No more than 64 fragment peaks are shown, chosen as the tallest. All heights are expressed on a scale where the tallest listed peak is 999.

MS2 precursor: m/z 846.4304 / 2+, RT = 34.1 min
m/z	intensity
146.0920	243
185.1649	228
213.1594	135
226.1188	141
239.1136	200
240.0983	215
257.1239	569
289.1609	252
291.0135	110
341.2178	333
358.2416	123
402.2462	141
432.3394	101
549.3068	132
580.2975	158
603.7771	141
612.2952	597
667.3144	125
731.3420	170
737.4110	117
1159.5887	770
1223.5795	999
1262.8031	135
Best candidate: LVQQPQNM[+15.9949]STFINR (0.90)
Mods: oxidation on M8; Chemical formula: C72H118N22O23S; Theoretical neutral mass: 1690.8461 Da; Cleavages seen: 6 of 13; Protein: 4-aminobutyrate aminotransferase, mitochondrial (ABAT, F1MFB7); Protein's organism: Bos taurus
Peak identities: 185.1649 a2, 213.1594 b2, 226.1188 int(QP), 257.1239 int(QQ), 289.1609 y2, 341.2178 b3, 402.2462 y3, 549.3068 y4, 580.2975 y10-CH4SO^2, 603.7771 y10-NH3^2, 612.2952 y10^2, 667.3144 y11-H2O^2, 731.3420 y12-H2O^2, 1159.5887 y10-CH4SO, 1223.5795 y10

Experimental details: Sample: Bos taurus. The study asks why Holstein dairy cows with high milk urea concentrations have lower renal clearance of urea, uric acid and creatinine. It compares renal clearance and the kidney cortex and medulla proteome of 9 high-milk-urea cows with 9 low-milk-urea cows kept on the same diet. Conditions of this sample: strain: German Holstein; material: kidney cortex and medulla; medium: total mixed ration, 15% crude protein. Enzymatic digestion was performed using trypsin. Which instrument? Q Exactive HF.